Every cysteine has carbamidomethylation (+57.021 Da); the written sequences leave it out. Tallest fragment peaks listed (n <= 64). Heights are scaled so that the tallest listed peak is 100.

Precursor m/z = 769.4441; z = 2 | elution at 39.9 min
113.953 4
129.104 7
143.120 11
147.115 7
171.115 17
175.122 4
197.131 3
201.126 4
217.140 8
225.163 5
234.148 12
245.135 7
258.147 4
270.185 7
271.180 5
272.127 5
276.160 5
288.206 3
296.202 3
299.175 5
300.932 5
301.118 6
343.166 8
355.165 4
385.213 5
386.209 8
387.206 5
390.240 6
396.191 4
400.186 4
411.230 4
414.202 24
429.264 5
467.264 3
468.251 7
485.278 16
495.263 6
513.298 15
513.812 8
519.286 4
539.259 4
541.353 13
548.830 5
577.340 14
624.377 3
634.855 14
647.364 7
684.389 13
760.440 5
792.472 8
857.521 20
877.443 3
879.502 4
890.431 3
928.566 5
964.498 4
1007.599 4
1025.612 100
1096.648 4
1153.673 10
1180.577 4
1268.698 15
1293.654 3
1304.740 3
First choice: GLVDGAPAPIKEGVSK
Est. probability: 99%
Other contenders: none close
Formula: C68H116N18O22; Calculated monoisotopic mass: 1536.8512 Da; Precursor mass error: +14.6 ppm; Intensity explained: 59%; Cleavages seen: 11 of 15; Protein's organism: Carnobacterium maltaromaticum
Matched peaks: y1-18 (129.10), a2 (143.12), y1 (147.12), b2 (171.12), y2 (234.15), internal-KE (258.15), b3 (270.19), internal-VDG (272.13), internal-VDGA (343.17), b4 (385.21), y4 (390.24), y8^2 (429.26), b6-18 (495.26), y5 (519.29), y11^2 (548.83), y12^2 (577.34), internal-PIKEGV (624.38), y13^2 (634.86), y14^2 (684.39), p-18^2 (760.44), y8 (857.52), y9 (928.57), y10-18 (1007.60), y10 (1025.61), y11 (1096.65), y12 (1153.67), y13 (1268.70), b14 (1304.74)

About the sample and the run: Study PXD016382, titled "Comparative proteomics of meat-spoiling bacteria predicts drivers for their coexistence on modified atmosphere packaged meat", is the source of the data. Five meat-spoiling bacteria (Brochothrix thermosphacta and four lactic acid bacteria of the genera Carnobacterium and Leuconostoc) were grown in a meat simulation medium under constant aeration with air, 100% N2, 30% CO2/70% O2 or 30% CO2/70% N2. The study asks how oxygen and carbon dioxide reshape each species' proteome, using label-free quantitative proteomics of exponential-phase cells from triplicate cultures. Experimental condition: material: bacterial cells; medium: meat simulation medium; time: exponential growth phase. The peptides result from digestion with trypsin. Acquired on Q Exactive HF-X with HCD.